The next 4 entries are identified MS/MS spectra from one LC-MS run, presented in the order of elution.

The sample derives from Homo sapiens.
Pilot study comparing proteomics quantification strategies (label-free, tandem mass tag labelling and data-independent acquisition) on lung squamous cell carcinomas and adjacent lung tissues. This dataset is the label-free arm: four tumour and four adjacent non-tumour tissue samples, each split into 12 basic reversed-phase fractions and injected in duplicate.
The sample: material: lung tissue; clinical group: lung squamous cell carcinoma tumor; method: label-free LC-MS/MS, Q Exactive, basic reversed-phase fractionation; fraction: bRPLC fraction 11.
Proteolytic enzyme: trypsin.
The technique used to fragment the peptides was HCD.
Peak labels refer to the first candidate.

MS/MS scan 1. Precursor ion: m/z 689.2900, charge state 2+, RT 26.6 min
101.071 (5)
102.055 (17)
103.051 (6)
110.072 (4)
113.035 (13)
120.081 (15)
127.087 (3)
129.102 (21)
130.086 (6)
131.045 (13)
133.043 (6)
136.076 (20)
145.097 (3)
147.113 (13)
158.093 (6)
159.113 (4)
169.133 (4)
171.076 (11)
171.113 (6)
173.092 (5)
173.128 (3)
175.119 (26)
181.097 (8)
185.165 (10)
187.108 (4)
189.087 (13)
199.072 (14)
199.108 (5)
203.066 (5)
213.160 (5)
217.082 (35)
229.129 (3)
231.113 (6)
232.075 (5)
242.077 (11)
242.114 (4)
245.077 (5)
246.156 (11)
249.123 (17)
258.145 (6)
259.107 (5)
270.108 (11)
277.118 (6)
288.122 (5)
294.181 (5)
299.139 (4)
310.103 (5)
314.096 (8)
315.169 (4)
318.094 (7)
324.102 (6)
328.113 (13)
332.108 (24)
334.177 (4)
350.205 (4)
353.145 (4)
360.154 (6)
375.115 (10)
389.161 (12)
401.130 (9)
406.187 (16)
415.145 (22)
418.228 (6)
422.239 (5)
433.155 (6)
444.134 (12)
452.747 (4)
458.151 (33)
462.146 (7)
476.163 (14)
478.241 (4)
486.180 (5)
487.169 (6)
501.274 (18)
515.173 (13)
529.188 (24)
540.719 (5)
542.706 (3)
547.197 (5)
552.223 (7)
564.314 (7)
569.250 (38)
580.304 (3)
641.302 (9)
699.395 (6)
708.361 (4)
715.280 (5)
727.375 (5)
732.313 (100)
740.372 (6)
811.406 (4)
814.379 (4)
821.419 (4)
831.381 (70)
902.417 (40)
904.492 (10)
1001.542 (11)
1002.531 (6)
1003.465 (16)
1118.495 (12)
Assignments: 175.119 = y1, 246.156 = y2, 406.187 = y3, 569.250 = y4, 732.313 = y5, 831.381 = y6, 902.417 = y7, 1003.465 = y8, 1118.495 = y9, 131.045 = b1, 375.115 = b3, 476.163 = b4, 547.197 = b5, 158.093 = y1-NH3, 229.129 = y2-NH3, 389.161 = y3-NH3, 552.223 = y4-NH3, 715.280 = y5-NH3, 242.077 = b2-H2O, 458.151 = b4-H2O, 529.188 = b5-H2O, 103.051 = a1, 145.097 = TA-CO internal, 171.113 = AV internal, 173.092 = TA internal, 189.087 = DT-CO internal, 199.072 = DT-H2O internal, 217.082 = DT internal, 232.075 = C(+57.02)A internal, 245.077 = ED internal, 270.108 = DTA-H2O internal, 288.122 = DTA internal, 324.102 = YC(+57.02) internal, 334.177 = AVY internal, 102.055 = immonium E, 133.043 = immonium C(cam), 136.076 = immonium Y
Ranked matches:
- (+43.01)-SEDTAVYYC(+57.02)AR - firm
Modified residues: carbamylation on the N-terminus and carbamidomethylation on C9

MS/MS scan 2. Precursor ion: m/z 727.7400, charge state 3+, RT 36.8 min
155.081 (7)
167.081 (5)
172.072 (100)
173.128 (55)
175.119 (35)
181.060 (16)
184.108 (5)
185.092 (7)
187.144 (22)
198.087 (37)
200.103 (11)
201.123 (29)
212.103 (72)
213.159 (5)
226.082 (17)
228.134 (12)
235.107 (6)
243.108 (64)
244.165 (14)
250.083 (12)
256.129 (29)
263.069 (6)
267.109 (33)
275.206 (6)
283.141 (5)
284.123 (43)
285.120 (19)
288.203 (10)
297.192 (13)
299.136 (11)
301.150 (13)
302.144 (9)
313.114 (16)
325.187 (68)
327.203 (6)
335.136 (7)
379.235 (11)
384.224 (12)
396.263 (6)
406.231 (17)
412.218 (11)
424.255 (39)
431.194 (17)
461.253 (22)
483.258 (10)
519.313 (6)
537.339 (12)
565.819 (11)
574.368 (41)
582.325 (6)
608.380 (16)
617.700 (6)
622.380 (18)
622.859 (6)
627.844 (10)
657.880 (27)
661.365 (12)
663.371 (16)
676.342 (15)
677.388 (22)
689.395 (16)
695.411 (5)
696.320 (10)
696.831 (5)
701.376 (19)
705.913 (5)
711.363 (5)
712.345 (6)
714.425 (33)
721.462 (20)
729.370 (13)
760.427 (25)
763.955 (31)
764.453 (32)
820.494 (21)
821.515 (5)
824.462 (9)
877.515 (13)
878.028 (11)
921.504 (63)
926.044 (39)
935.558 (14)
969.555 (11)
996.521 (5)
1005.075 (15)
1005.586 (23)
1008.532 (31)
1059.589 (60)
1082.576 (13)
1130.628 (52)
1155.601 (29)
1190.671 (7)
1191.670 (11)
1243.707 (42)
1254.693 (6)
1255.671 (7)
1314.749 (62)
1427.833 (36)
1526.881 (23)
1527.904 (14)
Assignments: 175.119 = y1, 574.368 = y5, 689.395 = y6, 760.427 = y7, 1059.589 = y10, 1130.628 = y11, 565.819 = y11++, 1243.707 = y12, 1314.749 = y13, 657.880 = y13++, 1427.833 = y14, 714.425 = y14++, 1526.881 = y15, 763.955 = y15++, 820.494 = y16++, 877.515 = y17++, 926.044 = y18++, 617.700 = y18+++, 969.555 = y19++, 1005.075 = y20++, 172.072 = b1, 243.108 = b2, 705.913 = y14-NH3++, 226.082 = b2-NH3, 313.114 = b3-NH3, 302.144 = a3, 256.129 = ASP internal, 299.136 = SPN internal, 325.187 = PNI internal, 327.203 = NIV internal, 412.218 = SPNI internal, 424.255 = PNIV internal, 537.339 = PNIVI internal, 608.380 = PNIVIA internal, 764.453 = y15++ M+1
Ranked matches:
- (+43.01)-QASPNIVIALAGNKADLASKR via the M+1 peak - good
- (+43.01)-Q(+0.98)ASPNIVIALAGNKADLASKR - speculative
Modified residues: carbamylation on the N-terminus | Protein match: Ras-related protein Rab-5C (RAB5C, P51148) | Organism: Homo sapiens

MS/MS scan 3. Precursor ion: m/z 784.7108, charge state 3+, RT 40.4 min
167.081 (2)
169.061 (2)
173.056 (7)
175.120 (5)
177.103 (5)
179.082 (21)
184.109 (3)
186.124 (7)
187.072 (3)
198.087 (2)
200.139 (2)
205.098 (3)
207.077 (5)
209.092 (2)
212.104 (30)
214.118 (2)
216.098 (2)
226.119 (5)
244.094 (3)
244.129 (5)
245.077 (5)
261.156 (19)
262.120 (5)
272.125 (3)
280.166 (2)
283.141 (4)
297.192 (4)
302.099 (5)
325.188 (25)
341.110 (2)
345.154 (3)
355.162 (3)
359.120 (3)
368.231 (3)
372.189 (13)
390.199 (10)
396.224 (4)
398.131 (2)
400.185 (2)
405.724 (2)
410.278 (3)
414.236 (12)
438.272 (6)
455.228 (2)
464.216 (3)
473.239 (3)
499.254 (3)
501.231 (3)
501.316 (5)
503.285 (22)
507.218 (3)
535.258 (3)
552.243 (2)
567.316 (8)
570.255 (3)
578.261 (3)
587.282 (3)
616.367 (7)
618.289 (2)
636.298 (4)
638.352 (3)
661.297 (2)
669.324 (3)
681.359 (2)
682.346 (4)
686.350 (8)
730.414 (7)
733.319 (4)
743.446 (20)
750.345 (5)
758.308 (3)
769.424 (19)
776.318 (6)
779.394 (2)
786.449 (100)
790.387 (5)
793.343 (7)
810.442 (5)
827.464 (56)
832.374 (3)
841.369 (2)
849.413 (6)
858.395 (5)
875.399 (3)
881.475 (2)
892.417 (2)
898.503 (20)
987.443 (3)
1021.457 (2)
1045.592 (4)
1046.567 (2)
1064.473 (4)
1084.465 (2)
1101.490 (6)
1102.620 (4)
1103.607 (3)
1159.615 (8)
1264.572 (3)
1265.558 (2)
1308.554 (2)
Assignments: 261.156 = y2, 390.199 = y3, 503.285 = y4, 616.367 = y5, 730.414 = y6, 827.464 = y7, 414.236 = y7++, 898.503 = y8, 1159.615 = y11, 207.077 = b1, 507.218 = b4, 578.261 = b5, 793.343 = b7, 892.417 = b8, 1064.473 = b10, 244.129 = y2-NH3, 372.189 = y3-H2O, 810.442 = y7-NH3, 405.724 = y7-NH3++, 881.475 = y8-NH3, 661.297 = b6-H2O, 776.318 = b7-NH3, 875.399 = b8-NH3, 179.082 = a1, 244.094 = EGG internal, 262.120 = GGF internal, 272.125 = VGD internal, 283.141 = APN internal, 302.099 = GDE internal, 325.188 = PNI internal, 359.120 = GDEG internal, 396.224 = APNI internal, 438.272 = PNIL internal, 567.316 = PNILE internal, 681.359 = PNILEN internal
Ranked matches:
- (+43.01)-YGKDATNVGDEGGFAPNILENK - firm
Modified residues: carbamylation on the N-terminus | Protein match: Alpha-enolase (ENO1, P06733) | Organism: Homo sapiens

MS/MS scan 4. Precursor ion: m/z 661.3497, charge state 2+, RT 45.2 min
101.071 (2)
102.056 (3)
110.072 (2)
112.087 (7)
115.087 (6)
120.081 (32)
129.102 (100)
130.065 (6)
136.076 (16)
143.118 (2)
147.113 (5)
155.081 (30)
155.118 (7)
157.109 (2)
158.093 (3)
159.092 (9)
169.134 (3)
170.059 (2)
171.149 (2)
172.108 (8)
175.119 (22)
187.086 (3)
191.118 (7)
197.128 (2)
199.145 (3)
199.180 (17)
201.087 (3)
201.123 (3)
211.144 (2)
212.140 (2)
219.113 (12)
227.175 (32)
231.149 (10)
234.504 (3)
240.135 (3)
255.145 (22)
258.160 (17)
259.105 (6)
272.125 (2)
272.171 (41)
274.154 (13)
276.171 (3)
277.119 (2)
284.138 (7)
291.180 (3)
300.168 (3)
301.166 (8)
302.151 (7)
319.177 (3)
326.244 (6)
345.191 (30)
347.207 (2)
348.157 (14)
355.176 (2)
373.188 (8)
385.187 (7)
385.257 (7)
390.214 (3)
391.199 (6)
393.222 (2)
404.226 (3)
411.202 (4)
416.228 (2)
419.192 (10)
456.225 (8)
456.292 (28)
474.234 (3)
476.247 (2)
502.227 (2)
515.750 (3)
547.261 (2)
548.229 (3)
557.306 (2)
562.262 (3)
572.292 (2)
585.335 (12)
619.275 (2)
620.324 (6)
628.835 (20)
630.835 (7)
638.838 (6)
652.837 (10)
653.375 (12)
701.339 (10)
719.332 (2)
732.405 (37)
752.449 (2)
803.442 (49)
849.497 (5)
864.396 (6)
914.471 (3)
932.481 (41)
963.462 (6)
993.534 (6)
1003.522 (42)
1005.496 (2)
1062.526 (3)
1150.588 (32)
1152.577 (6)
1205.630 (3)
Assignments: 175.119 = y1, 272.171 = y2, 385.257 = y3, 456.292 = y4, 585.335 = y5, 732.405 = y6, 803.442 = y7, 932.481 = y8, 1003.522 = y9, 1150.588 = y10, 172.108 = b1, 319.177 = b2, 390.214 = b3, 157.109 = y1-H2O, 158.093 = y1-NH3, 255.145 = y2-NH3, 393.222 = y7-H2O++, 914.471 = y8-H2O, 301.166 = b2-H2O, 302.151 = b2-NH3, 373.188 = b3-NH3, 502.227 = b4-NH3, 291.180 = a2, 652.837 = prec-NH3++, 191.118 = FA-CO internal, 201.087 = AE internal, 211.144 = IP internal, 219.113 = FA internal, 272.125 = AEA internal, 277.119 = FE internal, 348.157 = FAE internal, 419.192 = FAEA internal, 102.056 = immonium E, 112.087 = immonium R-NH3, 120.081 = immonium F
Ranked matches:
- (+43.01)-KFAEAFEAIPR - firm
Modified residues: carbamylation on the N-terminus | Protein match: T-complex protein 1 subunit theta (CCT8, P50990) | Organism: Homo sapiens